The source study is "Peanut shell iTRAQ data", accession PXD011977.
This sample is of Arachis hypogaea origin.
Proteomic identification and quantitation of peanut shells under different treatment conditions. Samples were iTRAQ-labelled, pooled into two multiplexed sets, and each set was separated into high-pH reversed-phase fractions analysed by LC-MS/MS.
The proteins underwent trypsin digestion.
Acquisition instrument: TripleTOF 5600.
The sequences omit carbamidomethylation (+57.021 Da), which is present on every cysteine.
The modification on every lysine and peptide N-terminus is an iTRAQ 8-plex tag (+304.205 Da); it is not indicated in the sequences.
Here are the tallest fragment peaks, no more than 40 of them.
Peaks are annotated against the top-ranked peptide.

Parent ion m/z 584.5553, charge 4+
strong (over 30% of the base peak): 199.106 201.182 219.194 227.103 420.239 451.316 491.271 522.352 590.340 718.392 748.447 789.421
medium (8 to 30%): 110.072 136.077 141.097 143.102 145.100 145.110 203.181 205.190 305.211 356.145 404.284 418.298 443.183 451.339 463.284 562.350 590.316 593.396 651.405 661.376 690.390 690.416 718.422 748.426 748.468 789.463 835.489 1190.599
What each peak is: 199.106 (int PE-CO); 227.103 (int PE); 305.211 (intact tag); 356.145 (int PEE); 420.239 (b1+); 451.316 (y1+); 463.284 (a2+); 491.271 (b2+); 522.352 (y2+); 562.350 (a3+); 590.340 (b3+); 651.405 (y3+); 661.376 (b4+); 718.392 (b5+); 748.447 (y4+); 789.421 (b6+); 835.489 (y5+); 1190.599 (y8+)
Best hit: DAVAGAVSGLPEESPEAK, probability 99%
PTMs: only the fixed ones
Formula: C87[13C]14H167N25[15N]2O35
Mass error: -26.0 ppm
Intensity explained: 64%
Bonds covered: 12 of 17
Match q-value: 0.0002
From protein: ubiquitinyl hydrolase 1 (Ahy_A05g021852, A0A444YX62)
Location: 32-49
Neutral mass: 2334.192 Da
Residues whose order the peaks leave open: V7-L10, P11-E13